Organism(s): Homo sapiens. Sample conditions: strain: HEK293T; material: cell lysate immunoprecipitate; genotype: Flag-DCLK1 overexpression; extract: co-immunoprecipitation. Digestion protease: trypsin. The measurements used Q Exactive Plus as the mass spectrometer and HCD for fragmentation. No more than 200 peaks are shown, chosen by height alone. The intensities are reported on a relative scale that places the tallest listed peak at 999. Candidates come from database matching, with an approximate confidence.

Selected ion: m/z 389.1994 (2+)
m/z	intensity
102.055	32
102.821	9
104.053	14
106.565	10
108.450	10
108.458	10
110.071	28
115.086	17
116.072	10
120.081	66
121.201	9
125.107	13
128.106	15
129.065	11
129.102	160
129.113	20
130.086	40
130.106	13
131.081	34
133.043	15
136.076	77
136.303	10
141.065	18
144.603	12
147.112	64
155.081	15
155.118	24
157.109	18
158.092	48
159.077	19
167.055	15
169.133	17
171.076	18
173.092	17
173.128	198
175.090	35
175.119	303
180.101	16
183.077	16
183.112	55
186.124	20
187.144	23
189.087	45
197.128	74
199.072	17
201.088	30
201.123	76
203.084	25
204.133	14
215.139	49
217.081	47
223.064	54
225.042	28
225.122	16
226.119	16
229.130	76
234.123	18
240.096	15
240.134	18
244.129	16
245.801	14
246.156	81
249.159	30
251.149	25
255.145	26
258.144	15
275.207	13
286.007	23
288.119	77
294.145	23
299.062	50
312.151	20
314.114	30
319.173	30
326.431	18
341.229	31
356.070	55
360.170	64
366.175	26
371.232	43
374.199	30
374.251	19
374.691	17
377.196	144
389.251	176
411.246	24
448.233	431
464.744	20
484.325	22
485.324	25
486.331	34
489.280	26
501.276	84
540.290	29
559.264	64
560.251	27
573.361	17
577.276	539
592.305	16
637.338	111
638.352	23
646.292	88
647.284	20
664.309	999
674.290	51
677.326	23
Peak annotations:
* 102.055 = Imm-E
* 104.053 = Imm-M
* 129.113 = Imm-R
* 157.109 = y1-18
* 158.092 = y1-17
* 173.092 = internal EA-28
* 173.128 = a2
* 175.090 = internal AM-28
* 175.119 = y1
* 183.077 = internal EA-18
* 183.112 = b2-18
* 189.087 = internal SE-28
* 199.072 = internal SE-18
* 201.088 = internal EA
* 201.123 = b2
* 203.084 = internal AM
* 217.081 = internal SE
* 229.130 = y2-17
* 246.156 = y2
* 288.119 = internal SEA
* 360.170 = y3-17
* 377.196 = y3
* 448.233 = y4
* 559.264 = y5-18
* 560.251 = y5-17
* 577.276 = y5
* 646.292 = y6-18
* 647.284 = y6-17
* 664.309 = y6
Putative IDs:
#1 LSEAMAR (very strong, 99%)
PTMs: none | Elemental formula: C31H56N10O11S | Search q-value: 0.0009 | Observed mass: 776.384 Da | Residues whose order the peaks leave open: none